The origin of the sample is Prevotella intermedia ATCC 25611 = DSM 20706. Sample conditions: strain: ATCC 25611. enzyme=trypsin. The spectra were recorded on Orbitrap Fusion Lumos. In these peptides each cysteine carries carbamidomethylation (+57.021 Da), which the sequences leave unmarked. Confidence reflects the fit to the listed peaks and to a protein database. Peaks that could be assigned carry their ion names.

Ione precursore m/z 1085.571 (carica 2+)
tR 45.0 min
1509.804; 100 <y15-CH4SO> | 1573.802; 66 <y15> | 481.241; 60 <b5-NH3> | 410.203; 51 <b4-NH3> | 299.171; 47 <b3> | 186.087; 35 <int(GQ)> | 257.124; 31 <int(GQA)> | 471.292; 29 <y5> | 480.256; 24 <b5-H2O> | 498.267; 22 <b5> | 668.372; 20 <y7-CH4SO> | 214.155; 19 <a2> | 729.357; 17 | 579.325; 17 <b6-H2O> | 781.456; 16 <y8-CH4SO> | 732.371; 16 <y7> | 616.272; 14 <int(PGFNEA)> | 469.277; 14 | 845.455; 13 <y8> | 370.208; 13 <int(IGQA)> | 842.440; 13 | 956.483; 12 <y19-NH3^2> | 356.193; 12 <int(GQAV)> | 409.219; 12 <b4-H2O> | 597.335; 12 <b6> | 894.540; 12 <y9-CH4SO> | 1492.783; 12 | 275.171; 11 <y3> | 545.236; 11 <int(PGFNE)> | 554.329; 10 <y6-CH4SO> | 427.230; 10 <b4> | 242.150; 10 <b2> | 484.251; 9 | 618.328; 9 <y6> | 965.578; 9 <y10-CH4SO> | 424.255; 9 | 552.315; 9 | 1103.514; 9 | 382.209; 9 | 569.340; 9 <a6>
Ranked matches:
#1 QIGQAVPGFNEALLNM(+15.99)PVGAK, firm, 99%
Formula: C96H156N26O29S | Intensity explained: 88% | Specificity: one end was not made by the enzyme | Residues whose order the peaks leave open: Q1-I2, P7-L13, P17-V18, G19-K21